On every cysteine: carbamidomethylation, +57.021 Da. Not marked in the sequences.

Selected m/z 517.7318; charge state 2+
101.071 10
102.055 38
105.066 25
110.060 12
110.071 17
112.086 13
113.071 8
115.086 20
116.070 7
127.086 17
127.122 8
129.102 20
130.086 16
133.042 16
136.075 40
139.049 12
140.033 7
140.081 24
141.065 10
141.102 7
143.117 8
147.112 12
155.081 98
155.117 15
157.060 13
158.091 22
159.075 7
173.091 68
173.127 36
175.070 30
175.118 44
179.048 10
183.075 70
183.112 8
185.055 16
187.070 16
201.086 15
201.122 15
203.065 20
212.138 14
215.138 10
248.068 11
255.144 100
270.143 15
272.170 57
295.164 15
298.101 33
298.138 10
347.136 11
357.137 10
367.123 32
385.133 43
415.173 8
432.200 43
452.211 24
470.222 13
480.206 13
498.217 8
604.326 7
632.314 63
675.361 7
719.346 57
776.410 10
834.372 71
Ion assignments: 255.144 y2-NH3 | 834.372 y7 | 183.075 b2-H2O | 173.091 a2 | 632.314 y5 | 719.346 y6 | 272.170 y2 | 175.118 y1 | 385.133 b4-H2O | 432.200 y3 | 102.055 a1 | 173.127 internal-SI-CO | 298.101 b3-H2O | 175.070 internal-DS-CO | 158.091 y1-NH3 | 203.065 internal-DS | 185.055 internal-DS-H2O | 133.042 immonium C(cam) | 187.070 internal-AD | 201.086 b2 | 201.122 internal-SI | 112.086 immonium R-NH3 | 248.068 internal-SC | 498.217 b5-H2O | 415.173 y3-NH3 | 183.112 internal-SI-H2O | 159.075 internal-AD-CO
Peptide: EADSISCPR - almost certain
Error: -0.8 ppm | Matched intensity: 60% | Bonds covered: 6 of 8 | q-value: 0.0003 | Precursor neutral mass: 1033.449 Da

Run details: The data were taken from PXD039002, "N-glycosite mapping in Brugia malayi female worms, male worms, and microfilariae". Taxonomy: Brugia malayi. Digestion was done with trypsin. Spectra were recorded on Q Exactive using HCD fragmentation.